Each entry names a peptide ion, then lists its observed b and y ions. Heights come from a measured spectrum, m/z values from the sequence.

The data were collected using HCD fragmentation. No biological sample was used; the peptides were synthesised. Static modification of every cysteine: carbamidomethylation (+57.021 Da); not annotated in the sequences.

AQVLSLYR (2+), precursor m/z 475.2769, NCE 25
BEGIN PEAKS
"175.119","30" (y1)
"200.103","999" (b2)
"299.171","300" (b3)
"326.195","10" (y5^2)
"338.182","40" (y2)
"412.255","20" (b4)
"439.758","20" (y7^2)
"451.266","50" (y3)
"538.298","300" (y4)
"651.382","450" (y5)
"750.451","609" (y6)
END PEAKS

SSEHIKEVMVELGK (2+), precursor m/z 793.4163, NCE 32
BEGIN PEAKS
"147.113","470" (y1)
"204.134","959" (y2)
"317.218","609" (y3)
"441.173","999" (b4)
"446.261","400" (y4)
"545.329","150" (y5)
"554.257","719" (b5)
"641.863","350" (y11^2)
"775.438","270" (y7)
"904.481","300" (y8)
"910.463","250" (b8)
"1032.576","659" (y9)
"1041.503","270" (b9)
"1140.572","240" (b10)
"1269.614","280" (b11)
"1382.698","150" (b12)
END PEAKS

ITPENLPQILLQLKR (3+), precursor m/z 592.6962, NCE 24
BEGIN PEAKS
"215.139","200" (b2)
"554.864","55" (y9^2)
"657.441","18" (y5)
"668.427","73" (y11^2)
"732.948","36" (y12^2)
"781.475","999" (y13^2)
"831.999","36" (y14^2)
"1108.720","36" (y9)
END PEAKS

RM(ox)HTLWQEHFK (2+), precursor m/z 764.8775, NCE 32
BEGIN PEAKS
"147.113","143" (y1)
"294.181","856" (y2)
"304.144","48" (b2)
"421.211","48" (b6^2)
"431.240","761" (y3)
"441.203","48" (b3)
"485.240","285" (b7^2)
"542.250","143" (b4)
"549.761","428" (b8^2)
"560.283","190" (y4)
"618.291","999" (b9^2)
"655.334","238" (b5)
"688.341","190" (y5)
"691.825","285" (b10^2)
"841.414","238" (b6)
"874.421","190" (y6)
"969.472","238" (b7)
"987.505","143" (y7)
"1088.552","95" (y8)
"1098.515","809" (b8)
"1225.611","95" (y9)
"1235.574","143" (b9)
END PEAKS

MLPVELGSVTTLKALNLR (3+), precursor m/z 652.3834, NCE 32
BEGIN PEAKS
"175.119","160" (y1)
"245.132","170" (b2)
"288.203","60" (y2)
"402.246","40" (y3)
"464.801","30" (y8^2)
"515.330","150" (y4)
"586.367","260" (y5)
"608.375","40" (y11^2)
"636.885","470" (y12^2)
"693.427","320" (y13^2)
"714.462","200" (y6)
"757.949","999" (y14^2)
"807.483","370" (y15^2)
"827.546","100" (y7)
"856.009","679" (y16^2)
"912.551","40" (y17^2)
"928.594","100" (y8)
"1029.641","190" (y9)
"1128.710","50" (y10)
"1215.742","50" (y11)
"1272.763","120" (y12)
END PEAKS

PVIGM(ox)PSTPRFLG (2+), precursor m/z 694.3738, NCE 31
BEGIN PEAKS
"197.128","679" (b2)
"310.213","170" (b3)
"367.234","140" (b4)
"437.743","50" (y8^2)
"511.260","40" (y9^2)
"514.269","160" (b5)
"526.781","20" (b10^2)
"589.346","140" (y5)
"596.313","40" (y11^2)
"600.316","20" (b11^2)
"656.858","30" (b12^2)
"690.393","50" (y6)
"777.425","50" (y7)
"874.478","999" (y8)
"1021.514","80" (y9)
"1078.535","320" (y10)
"1191.619","220" (y11)
"1290.688","20" (y12)
END PEAKS

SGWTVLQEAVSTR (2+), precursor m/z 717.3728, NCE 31
BEGIN PEAKS
"175.119","70" (y1)
"276.167","60" (y2)
"331.140","180" (b3)
"363.199","230" (y3)
"432.188","180" (b4)
"452.248","10" (y8^2)
"462.267","120" (y4)
"531.256","90" (b5)
"533.304","190" (y5)
"644.340","70" (b6)
"645.346","10" (y11^2)
"662.347","280" (y6)
"772.399","40" (b7)
"790.405","569" (y7)
"901.441","20" (b8)
"903.489","999" (y8)
"972.479","10" (b9)
"1002.558","380" (y9)
"1103.605","340" (y10)
END PEAKS

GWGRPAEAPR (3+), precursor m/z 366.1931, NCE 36
BEGIN PEAKS
"172.108","50" (y3^2)
"175.119","270" (y1)
"244.108","130" (b2)
"272.172","190" (y2)
"320.674","240" (y6^2)
"343.209","330" (y3)
"398.725","30" (y7^2)
"427.236","999" (y8^2)
"472.251","190" (y4)
"543.289","280" (y5)
"640.341","899" (y6)
END PEAKS